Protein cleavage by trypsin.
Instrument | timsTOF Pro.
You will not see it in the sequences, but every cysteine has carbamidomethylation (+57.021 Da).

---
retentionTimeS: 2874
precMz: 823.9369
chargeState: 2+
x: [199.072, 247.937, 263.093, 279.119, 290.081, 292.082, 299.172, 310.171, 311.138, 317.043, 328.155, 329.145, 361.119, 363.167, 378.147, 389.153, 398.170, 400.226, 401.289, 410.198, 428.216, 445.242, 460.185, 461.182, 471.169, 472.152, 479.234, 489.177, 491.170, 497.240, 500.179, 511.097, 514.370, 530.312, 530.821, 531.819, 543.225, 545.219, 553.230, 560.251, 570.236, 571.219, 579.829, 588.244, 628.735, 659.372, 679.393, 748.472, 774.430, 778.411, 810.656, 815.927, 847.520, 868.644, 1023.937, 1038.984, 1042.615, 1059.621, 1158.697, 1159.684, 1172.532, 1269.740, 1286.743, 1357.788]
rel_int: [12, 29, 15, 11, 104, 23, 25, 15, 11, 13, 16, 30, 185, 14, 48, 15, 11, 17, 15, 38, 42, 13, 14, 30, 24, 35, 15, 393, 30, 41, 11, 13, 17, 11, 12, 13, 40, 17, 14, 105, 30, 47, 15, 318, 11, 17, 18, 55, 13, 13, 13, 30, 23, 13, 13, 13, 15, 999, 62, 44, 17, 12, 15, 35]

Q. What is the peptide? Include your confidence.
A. CEAQVPDVSFLLLR
Match confidence: 0.99

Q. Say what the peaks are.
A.
y3 +LLR 401.289
y4 +L 514.370
y6 +SF 748.472
y9 +PDV 1059.621
y9++ 530.312
y10 +V 1158.697
y11 +Q 1286.743
y12 +A 1357.788
y12++ 679.393
b2 +CE 290.081
b3 +A 361.119
b4 +Q 489.177
b5 +V 588.244
y11-NH3 1269.740
b4-H2O 471.169
b4-NH3 472.152
b5-H2O 570.236
b5-NH3 571.219
a4 461.182
a5 560.251
int. AQV 299.172
int. EAQ-H2O 311.138
int. EAQ 329.145
int. EAQV 428.216

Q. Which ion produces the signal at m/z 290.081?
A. Ion b2 is the peak at m/z 290.081: the first 2 residues (CE), charge 1+.

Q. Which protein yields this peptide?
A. Ig-like domain-containing protein (JEQ12_005802, A0A836CZR9), residues 431 to 444 (shared; other genes: 1).

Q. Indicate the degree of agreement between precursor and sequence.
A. The calculated m/z comes out at 823.9322, for an error of +5.7 ppm.